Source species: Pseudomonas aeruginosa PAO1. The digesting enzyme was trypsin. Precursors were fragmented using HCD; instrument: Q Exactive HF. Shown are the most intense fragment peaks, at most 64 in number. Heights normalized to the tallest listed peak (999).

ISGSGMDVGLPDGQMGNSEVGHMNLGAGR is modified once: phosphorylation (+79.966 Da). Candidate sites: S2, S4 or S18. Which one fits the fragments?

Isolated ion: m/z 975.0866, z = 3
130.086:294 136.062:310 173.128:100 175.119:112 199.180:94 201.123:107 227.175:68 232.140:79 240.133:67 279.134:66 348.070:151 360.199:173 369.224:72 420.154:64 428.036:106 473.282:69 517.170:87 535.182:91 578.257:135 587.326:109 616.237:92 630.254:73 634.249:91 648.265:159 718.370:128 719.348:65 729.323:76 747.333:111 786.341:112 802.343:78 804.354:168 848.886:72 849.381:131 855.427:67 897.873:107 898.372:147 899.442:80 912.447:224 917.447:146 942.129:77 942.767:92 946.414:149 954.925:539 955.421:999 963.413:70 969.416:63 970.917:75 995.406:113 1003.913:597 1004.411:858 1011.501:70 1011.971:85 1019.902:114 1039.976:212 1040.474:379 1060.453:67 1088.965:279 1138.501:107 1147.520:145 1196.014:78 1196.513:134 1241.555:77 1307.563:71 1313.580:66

With the modification at S18, the peptide reads ISGSGMDVGLPDGQMGNS(ph)EVGHMNLGAGR. It is S18, and not S4, that fits b9 at 804.354, y19++ at 1003.913 and y21++ at 1088.965. It is S18, and not S2, that fits b9 at 804.354, y19++ at 1003.913 and y21++ at 1088.965.

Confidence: 0.99
Fragment matches: 175.12 y1 +R | 232.14 y2 +G | 360.20 y4 +GA | 473.28 y5 +L | 587.33 y6 +N | 718.37 y7 +M | 855.43 y8 +H | 912.45 y9 +G | 1307.56 y12 +S(ph)EV | 897.87 y17++ | 1003.91 y19++ +PD | 1060.45 y20++ +L | 1088.97 y21++ +G | 1138.50 y22++ +V | 1196.01 y23++ +D | 201.12 b2 +IS | 648.27 b7 | 747.33 b8 +V | 804.35 b9 +G | 917.45 b10 +L | 848.89 y17-H3PO4++ | 954.93 y19-H3PO4++ | 995.41 y19-NH3++ | 1039.98 y21-H3PO4++ | 240.13 b3-H2O | 630.25 b7-H2O | 729.32 b8-H2O | 786.34 b9-H2O | 173.13 a2 | 969.42 precursor-NH3+++ | 849.38 y17-H3PO4++ M+1 | 898.37 y17++ M+1 | 955.42 y19-H3PO4++ M+1 | 1004.41 y19++ M+1 | 1040.47 y21-H3PO4++ M+1 | 1196.51 y23++ M+1